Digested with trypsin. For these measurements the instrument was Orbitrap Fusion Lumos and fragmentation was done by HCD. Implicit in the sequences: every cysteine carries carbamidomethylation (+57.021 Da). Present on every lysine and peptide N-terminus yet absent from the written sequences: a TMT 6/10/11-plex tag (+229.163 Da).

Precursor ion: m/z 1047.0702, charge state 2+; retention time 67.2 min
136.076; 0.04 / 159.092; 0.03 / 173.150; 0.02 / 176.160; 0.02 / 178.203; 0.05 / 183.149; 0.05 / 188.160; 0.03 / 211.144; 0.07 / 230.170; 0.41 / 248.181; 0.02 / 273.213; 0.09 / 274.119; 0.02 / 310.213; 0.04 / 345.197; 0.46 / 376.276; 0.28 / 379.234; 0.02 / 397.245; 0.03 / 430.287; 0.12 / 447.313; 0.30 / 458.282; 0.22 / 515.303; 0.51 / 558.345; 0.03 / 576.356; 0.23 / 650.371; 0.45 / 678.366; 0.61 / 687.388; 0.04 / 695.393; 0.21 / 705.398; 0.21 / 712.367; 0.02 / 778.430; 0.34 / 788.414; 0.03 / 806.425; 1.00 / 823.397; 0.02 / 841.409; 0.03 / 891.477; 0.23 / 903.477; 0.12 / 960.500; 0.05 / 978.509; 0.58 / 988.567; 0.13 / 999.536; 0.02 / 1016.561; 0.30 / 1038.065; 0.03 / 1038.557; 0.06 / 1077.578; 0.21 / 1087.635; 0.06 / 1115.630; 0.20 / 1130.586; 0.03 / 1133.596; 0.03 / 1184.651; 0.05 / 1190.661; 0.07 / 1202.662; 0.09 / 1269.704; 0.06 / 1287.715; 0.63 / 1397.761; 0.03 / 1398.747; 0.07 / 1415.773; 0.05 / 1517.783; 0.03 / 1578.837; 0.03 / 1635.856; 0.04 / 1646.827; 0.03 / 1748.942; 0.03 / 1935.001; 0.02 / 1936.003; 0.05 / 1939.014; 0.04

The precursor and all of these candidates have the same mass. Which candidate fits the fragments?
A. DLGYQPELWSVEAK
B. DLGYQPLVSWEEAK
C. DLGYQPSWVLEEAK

Option B: DLGYQPLVSWEEAK.

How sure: 0.99
Peak annotations: y1+ (376.276), y2+ (447.313), y3+ (576.356), y4+ (705.398), y5+ (891.477), y6+ (978.509), y7+ (1077.578), y8+ (1190.661), y9+ (1287.715), y10+ (1415.773), y11+ (1578.837), y12+ (1635.856), y13+ (1748.942), b1+ (345.197), b2+ (458.282), b3+ (515.303), b4+ (678.366), b5+ (806.425), b6+ (903.477), b7+ (1016.561), b8+ (1115.630), b9+ (1202.662), b11+ (1517.783), b12+ (1646.827), y3-H2O+ (558.345), y4-H2O+ (687.388), y6-H2O+ (960.500), y9-H2O+ (1269.704), y10-H2O+ (1397.761), y10-NH3+ (1398.747), b5-H2O+ (788.414), b7-NH3+ (999.536), b9-H2O+ (1184.651), a2+ (430.287), a4+ (650.371), a5+ (778.430), a7+ (988.567), a8+ (1087.635), p-H2O++ (1038.065), p-NH3++ (1038.557), internal-PL-CO (183.149), internal-PL (211.144), internal-SW (274.119), internal-PLV (310.213), internal-PLVS (397.245), internal-PLVSWE (712.367), Imm-Y (136.076), Imm-W (159.092), whole tag (230.170)